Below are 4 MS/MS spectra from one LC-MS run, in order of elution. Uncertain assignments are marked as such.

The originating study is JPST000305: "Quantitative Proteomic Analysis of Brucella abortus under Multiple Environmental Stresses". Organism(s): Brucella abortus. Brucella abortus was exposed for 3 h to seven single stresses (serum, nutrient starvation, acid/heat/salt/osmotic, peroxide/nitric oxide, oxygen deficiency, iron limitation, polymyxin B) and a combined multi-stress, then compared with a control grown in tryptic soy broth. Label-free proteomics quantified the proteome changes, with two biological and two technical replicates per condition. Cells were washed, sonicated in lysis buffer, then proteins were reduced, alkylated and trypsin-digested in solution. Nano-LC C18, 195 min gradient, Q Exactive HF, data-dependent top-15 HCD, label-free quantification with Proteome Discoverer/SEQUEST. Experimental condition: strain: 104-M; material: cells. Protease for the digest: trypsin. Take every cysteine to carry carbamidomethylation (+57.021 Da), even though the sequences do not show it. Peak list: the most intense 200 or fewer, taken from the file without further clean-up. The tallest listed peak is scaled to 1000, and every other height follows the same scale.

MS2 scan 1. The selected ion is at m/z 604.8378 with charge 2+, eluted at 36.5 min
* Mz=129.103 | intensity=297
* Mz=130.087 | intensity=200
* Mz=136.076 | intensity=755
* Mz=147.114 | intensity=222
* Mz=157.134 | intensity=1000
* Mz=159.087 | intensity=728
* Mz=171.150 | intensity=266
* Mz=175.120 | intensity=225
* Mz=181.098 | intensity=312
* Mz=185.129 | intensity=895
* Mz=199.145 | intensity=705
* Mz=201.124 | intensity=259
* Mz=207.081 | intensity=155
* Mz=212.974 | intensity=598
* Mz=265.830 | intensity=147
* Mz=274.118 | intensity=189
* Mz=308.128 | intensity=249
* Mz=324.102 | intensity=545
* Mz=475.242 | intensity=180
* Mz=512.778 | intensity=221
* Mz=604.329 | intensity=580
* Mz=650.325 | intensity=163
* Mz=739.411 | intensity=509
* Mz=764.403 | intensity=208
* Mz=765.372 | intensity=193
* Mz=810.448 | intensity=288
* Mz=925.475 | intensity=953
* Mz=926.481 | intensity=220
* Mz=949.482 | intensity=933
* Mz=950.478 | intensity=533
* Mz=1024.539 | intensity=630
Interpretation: ALVDAGHGDLIK (high)
Mods: none | Theoretical neutral mass: 1207.6561 Da | Intensity explained: 53% | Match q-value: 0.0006 | Residues the ladder does not order: A1-L2, G6-L10
Peaks accounted for: 157.134 a2; 925.475 y9; 949.482 b10; 185.129 b2; 1024.539 y10; 950.478 b10 iso1; 739.411 y7; 129.103 y1-H2O; 810.448 y8; 147.114 y1; 512.778 y10++; 926.481 y9 iso1; 130.087 y1-NH3; 475.242 b10++

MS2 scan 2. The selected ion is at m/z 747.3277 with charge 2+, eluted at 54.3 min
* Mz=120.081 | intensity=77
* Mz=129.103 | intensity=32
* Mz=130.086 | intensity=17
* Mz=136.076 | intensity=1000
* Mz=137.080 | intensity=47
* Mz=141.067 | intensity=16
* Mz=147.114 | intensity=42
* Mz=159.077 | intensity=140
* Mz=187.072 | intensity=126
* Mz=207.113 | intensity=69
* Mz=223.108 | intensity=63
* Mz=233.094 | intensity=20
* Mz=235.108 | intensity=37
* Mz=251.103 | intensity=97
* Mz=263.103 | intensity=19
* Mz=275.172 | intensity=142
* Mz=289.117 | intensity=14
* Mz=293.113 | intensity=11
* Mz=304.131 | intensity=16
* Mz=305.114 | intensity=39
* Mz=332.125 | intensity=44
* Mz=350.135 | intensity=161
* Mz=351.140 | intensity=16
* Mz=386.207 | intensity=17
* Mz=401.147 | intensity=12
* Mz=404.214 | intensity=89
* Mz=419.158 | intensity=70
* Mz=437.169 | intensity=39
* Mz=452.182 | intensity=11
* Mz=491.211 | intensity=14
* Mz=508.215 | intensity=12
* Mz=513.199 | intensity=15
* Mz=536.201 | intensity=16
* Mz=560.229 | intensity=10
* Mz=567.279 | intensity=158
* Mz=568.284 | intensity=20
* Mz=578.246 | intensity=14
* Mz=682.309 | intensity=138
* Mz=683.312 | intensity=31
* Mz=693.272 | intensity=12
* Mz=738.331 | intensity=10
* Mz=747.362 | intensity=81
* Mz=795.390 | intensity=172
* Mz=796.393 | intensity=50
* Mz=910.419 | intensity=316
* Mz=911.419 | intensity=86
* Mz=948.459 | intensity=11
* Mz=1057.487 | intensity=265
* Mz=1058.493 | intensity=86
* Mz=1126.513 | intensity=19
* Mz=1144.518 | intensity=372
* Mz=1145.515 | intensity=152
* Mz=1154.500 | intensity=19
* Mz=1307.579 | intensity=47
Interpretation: DAYSFDLDYEGAK (high)
Mods: none | Theoretical neutral mass: 1492.6358 Da | Intensity explained: 94% | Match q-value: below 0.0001 | Residues the ladder does not order: D1-A2, G11-A12
Peaks accounted for: 136.076 imm Y; 1144.518 y10; 910.419 y8; 1057.487 y9; 795.390 y7; 350.135 b3; 567.279 y5; 1145.515 y10 iso1; 275.172 y3; 159.077 a2; 682.309 y6; 187.072 b2; 251.103 internal-YS; 404.214 y4; 911.419 y8 iso1; 1058.493 y9 iso1; 120.081 imm F; 419.158 b4-H2O; 207.113 internal-AY-CO; 223.108 internal-YS-CO; 796.393 y7 iso1; 1307.579 y11; 137.080 imm Y iso1; 332.125 b3-H2O; 147.114 y1; 437.169 b4; 235.108 internal-AY; 129.103 y1-H2O; 683.312 y6 iso1; 568.284 y5 iso1; 233.094 internal-YS-H2O; 263.103 internal-FD; 1126.513 y10-H2O; 386.207 y4-H2O; 130.086 y1-NH3; 351.140 b3 iso1; 513.199 internal-YSFD; 491.211 internal-FDLD; 293.113 internal-YE

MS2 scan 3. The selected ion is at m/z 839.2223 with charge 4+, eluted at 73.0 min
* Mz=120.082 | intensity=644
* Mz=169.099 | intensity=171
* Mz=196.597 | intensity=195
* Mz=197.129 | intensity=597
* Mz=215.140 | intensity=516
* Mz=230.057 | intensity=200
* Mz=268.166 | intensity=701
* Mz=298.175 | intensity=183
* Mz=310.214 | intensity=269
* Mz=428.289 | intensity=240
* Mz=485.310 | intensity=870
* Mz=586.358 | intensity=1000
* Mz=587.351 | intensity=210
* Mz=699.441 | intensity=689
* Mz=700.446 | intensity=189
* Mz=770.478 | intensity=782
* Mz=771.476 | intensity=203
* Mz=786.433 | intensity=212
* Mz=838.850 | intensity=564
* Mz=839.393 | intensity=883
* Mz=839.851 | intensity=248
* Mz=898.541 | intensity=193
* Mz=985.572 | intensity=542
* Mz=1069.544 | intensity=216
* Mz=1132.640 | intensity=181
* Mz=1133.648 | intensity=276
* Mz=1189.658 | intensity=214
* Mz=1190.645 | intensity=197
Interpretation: LTLTSVNYQNKPNPIPVALTGFSQALTGPALK (fairly high)
Mods: none | Theoretical neutral mass: 3352.8395 Da | Intensity explained: 70% | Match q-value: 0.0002 | Residues the ladder does not order: L1-T2, L3-T20, P29-K32
Peaks accounted for: 586.358 y6; 485.310 y5; 770.478 y8; 268.166 internal-PVA; 699.441 y7; 120.082 imm F; 197.129 b2-H2O; 985.572 y10; 215.140 b2; 310.214 b3-H2O; 428.289 y4; 1189.658 y12; 771.476 y8 iso1; 898.541 y9; 700.446 y7 iso1; 1132.640 y11; 169.099 internal-PA

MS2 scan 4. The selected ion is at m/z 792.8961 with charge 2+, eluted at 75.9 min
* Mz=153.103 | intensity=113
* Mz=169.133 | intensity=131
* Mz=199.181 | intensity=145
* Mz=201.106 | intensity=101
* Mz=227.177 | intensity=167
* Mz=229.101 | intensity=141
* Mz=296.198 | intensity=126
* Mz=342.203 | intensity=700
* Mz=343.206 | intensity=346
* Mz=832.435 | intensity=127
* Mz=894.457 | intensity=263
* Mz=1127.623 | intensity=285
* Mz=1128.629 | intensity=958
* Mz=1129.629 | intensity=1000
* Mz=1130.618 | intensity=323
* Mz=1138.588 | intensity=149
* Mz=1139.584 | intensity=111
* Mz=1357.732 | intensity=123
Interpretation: FAPMMLALYDAVDK (low)
Peaks accounted for: 894.457 y8; 1138.588 y10; 1139.584 y10 iso1; 201.106 b2-H2O